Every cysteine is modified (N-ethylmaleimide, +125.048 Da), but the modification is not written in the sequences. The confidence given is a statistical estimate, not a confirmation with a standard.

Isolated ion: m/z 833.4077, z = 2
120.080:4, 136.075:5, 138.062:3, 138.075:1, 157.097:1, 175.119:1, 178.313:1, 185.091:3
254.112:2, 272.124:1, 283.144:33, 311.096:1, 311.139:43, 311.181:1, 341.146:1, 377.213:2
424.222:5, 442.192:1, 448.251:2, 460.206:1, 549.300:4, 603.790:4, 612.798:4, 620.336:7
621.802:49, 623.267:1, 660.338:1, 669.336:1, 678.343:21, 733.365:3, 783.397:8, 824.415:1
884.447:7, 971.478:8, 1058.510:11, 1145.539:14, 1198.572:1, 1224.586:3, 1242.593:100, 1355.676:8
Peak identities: 175.119 (y1); 377.213 (y3); 448.251 (y4); 549.300 (y5); 620.336 (y6); 783.397 (y7); 884.447 (y8); 971.478 (y9); 1058.510 (y10); 1145.539 (y11); 1242.593 (y12); 621.802 (y12++); 1355.676 (y13); 678.343 (y13++); 311.139 (b2); 424.222 (b3); 1224.586 (y12-H2O); 612.798 (y12-H2O++); 669.336 (y13-H2O++); 283.144 (a2); 157.097 (internal-PS-CO); 185.091 (internal-PS); 254.112 (internal-PSS-H2O); 272.124 (internal-PSS); 460.206 (internal-PSSST); 623.267 (internal-PSSSTY); 120.080 (immonium F); 136.075 (immonium Y)
Putative peptide: FYLPSSSTYATATTR, probability 0.99
Precursor error: -2.3 ppm | Explained intensity: 94% | Residues whose order the peaks leave open: F1-Y2

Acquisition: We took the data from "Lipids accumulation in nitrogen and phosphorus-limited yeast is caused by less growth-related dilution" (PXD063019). Species listed for the study: Yarrowia lipolytica and Rhodotorula toruloides. Sample details: strain: IFO0880; material: cells; method: label-free data-dependent acquisition, Orbitrap Fusion Lumos. Protease for the digest: trypsin. Fragmentation by HCD.